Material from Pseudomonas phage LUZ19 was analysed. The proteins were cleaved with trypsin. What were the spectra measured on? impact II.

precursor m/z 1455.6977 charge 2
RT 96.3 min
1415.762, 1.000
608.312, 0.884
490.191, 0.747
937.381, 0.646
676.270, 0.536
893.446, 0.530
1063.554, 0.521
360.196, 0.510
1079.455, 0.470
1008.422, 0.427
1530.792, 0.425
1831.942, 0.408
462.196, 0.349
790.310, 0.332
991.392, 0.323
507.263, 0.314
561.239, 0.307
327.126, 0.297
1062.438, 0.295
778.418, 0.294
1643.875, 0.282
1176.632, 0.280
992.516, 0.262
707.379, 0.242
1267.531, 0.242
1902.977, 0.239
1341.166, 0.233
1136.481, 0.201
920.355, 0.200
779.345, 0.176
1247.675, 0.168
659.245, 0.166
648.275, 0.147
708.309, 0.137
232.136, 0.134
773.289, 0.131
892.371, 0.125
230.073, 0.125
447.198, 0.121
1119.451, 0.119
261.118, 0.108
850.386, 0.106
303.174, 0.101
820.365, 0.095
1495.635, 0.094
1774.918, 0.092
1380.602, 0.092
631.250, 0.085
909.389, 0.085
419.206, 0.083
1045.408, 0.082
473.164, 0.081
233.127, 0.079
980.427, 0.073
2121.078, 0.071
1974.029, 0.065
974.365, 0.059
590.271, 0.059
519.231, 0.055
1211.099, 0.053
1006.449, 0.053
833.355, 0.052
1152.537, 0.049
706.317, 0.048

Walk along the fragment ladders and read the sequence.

A precursor at m/z 1455.6977 with charge 2+ means a neutral mass of 2909.381 Da.

The y ions, taken from the C-terminus, build up from water plus a proton (19.018):
y2 232.136: +213.118 = a gap (could be G + R, or N + V, in either order)
y3 303.174: +71.038 = A
y4 360.196: +57.022 = G
y5 507.263: +147.067 = F
y6 608.312: +101.049 = T
y7 707.379: +99.067 = V
y8 778.418: +71.039 = A
y9 893.446: +115.028 = D
y10 992.516: +99.070 = V
y11 1063.554: +71.038 = A
y12 1176.632: +113.078 = L/I
y13 1247.675: +71.043 = A
y15 1415.762: +168.087 = a gap (could be A + P, in either order)
y16 1530.792: +115.030 = D
y17 1643.875: +113.083 = L/I
y18 1774.918: +131.043 = M
y19 1831.942: +57.024 = G
y20 1902.977: +71.035 = A
y21 1974.029: +71.052 = A
y22 2121.078: +147.049 = F
Step from the final y ion to the whole peptide (MH+): 789.31 = an unread stretch

In the b series, reading runs from the N-terminus and begins at a proton (1.007):
b2 230.073: +229.066 = a gap (could be D + N, in either order)
b3 327.126: +97.053 = P
b4 490.191: +163.065 = Y
b5 676.270: +186.079 = W
b6 790.310: +114.040 = N
b7 937.381: +147.071 = F
b8 1008.422: +71.041 = A
b9 1079.455: +71.033 = A
b10 1136.481: +57.026 = G
b11 1267.531: +131.050 = M
b12 1380.602: +113.071 = L/I
b13 1495.635: +115.033 = D

Together the steps give {229.066}PYWNFAAGMLD{168.087}ALAVDAVTFGA{213.118}, with each open stretch written as its mass. Mass does not tell L from I, so L stands for either.

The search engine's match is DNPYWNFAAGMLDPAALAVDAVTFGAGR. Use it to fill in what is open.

Gap 229.066 -> DN (229.070)
Gap 168.087 -> PA (168.090)
Gap 213.118 -> GR (213.123)
The whole peptide comes to 2909.381 Da, against 2909.381 measured.

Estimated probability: 0.99
Labelled peaks: b2 = 230.073; y2 = 232.136; y3 = 303.174; b3 = 327.126; y4 = 360.196; a4 = 462.196; b4-NH3 = 473.164; b4 = 490.191; y5 = 507.263; internal WNFA = 519.231; y6 = 608.312; a5 = 648.275; b5-NH3 = 659.245; b5 = 676.270; y7 = 707.379; internal PYWNF = 708.309; b6-NH3 = 773.289; y8 = 778.418; internal PYWNFA = 779.345; b6 = 790.310; y9 = 893.446; a7 = 909.389; b7-NH3 = 920.355; b7 = 937.381; a8 = 980.427; b8-NH3 = 991.392; y10 = 992.516; b8 = 1008.422; b9-NH3 = 1062.438; y11 = 1063.554; b9 = 1079.455; b10-NH3 = 1119.451; b10 = 1136.481; y12 = 1176.632; y24^2+ = 1211.099; y13 = 1247.675; b11 = 1267.531; y26^2+ = 1341.166; b12 = 1380.602; y15 = 1415.762; b13 = 1495.635; y16 = 1530.792; y17 = 1643.875; y18 = 1774.918; y19 = 1831.942; y20 = 1902.977; y21 = 1974.029; y22 = 2121.078